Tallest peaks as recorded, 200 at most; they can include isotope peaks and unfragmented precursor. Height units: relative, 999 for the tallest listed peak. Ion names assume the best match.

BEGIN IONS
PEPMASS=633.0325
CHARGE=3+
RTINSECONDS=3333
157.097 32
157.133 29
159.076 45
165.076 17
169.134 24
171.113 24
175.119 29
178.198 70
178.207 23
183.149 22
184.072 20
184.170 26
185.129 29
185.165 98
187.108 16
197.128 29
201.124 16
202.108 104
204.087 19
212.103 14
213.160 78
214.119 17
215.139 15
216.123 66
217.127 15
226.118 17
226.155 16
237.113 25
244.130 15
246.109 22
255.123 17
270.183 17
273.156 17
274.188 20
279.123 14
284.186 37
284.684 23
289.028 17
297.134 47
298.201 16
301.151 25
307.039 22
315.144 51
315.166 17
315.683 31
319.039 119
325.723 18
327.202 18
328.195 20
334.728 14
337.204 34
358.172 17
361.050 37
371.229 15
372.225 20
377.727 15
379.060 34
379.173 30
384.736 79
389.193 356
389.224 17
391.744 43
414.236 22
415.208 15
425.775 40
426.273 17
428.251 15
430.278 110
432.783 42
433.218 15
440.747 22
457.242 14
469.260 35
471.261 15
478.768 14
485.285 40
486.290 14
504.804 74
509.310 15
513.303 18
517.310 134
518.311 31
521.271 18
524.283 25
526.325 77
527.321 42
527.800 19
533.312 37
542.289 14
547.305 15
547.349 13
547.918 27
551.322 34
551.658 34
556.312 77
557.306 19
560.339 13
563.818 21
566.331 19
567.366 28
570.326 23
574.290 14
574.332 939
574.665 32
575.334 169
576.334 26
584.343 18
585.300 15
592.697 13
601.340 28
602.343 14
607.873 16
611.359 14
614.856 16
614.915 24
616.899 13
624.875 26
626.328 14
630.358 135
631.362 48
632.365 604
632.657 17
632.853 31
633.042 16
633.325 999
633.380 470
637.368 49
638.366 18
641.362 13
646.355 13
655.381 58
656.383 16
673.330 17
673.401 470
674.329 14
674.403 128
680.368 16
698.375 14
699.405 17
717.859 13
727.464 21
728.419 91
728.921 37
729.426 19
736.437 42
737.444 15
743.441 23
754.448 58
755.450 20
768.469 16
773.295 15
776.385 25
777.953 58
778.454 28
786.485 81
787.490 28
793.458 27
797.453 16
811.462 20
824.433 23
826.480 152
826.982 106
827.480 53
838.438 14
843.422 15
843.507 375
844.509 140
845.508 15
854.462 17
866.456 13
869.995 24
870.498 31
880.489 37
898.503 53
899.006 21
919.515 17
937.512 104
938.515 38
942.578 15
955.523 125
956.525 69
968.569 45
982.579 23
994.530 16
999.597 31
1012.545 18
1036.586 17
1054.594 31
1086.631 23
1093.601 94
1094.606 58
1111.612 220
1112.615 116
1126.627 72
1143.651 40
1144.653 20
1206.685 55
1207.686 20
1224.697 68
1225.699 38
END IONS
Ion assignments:
* 157.097 = VG internal
* 159.076 = GT internal
* 171.113 = AV internal
* 175.119 = y1+
* 185.165 = a2+
* 213.160 = b2+
* 214.119 = GVG internal
* 226.118 = VGS-H2O internal
* 244.130 = VGS internal
* 270.183 = b3+
* 274.188 = y2+
* 301.151 = VGSG internal
* 315.166 = VGTG internal
* 327.202 = VGAV internal
* 328.195 = y7-H2O++
* 337.204 = y7++
* 371.229 = b4+
* 384.736 = y8-H2O++
* 428.251 = b5+
* 430.278 = y4+
* 509.310 = b6-H2O+
* 517.310 = y5+
* 518.311 = y5+ iso1
* 527.321 = b6+
* 557.306 = y6-NH3+
* 563.818 = y13-NH3++
* 566.331 = b7-H2O+
* 574.332 = y6+
* 575.334 = y6+ iso1
* 576.334 = y6+ iso2
* 584.343 = b7+
* 637.368 = b8-H2O+
* 638.366 = b8-H2O+ iso1
* 655.381 = b8+
* 656.383 = b8+ iso1
* 673.401 = y7+
* 674.403 = y7+ iso1
* 736.437 = b9-H2O+
* 737.444 = b9-H2O+ iso1
* 754.448 = b9+
* 755.450 = b9+ iso1
* 768.469 = y8-H2O+
* 786.485 = y8+
* 787.490 = y8+ iso1
* 793.458 = b10-H2O+
* 811.462 = b10+
* 826.480 = y9-NH3+
* 827.480 = y9-NH3+ iso1
* 843.507 = y9+
* 844.509 = y9+ iso1
* 845.508 = y9+ iso2
* 880.489 = b11-H2O+
* 898.503 = b11+
* 937.512 = b12-H2O+
* 938.515 = b12-H2O+ iso1
* 942.578 = y10+
* 955.523 = b12+
* 956.525 = b12+ iso1
* 982.579 = y11-NH3+
* 999.597 = y11+
* 1036.586 = b13-H2O+
* 1054.594 = b13+
* 1086.631 = y12+
* 1093.601 = b14-H2O+
* 1094.606 = b14-H2O+ iso1
* 1111.612 = b14+
* 1112.615 = b14+ iso1
* 1126.627 = y13-NH3+
* 1143.651 = y13+
* 1144.653 = y13+ iso1
* 1206.685 = b15-H2O+
* 1207.686 = b15-H2O+ iso1
* 1224.697 = b15+
* 1225.699 = b15+ iso1
First choice: LVGTGVGAVGSGVGLVGSGVVR, probability 99%
Formula: C82H145N25O26
Precursor error: -1.9 ppm
Bonds covered: 19 of 21
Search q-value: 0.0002
Residues the ladder does not order: L1-V2, G19-V20

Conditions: Organism(s): Physcomitrium patens. Recorded for this sample: material: gametophore; extract: endogenous peptides. Enzyme: none (no digestion step). Spectra from Q Exactive HF, fragmentation method HCD.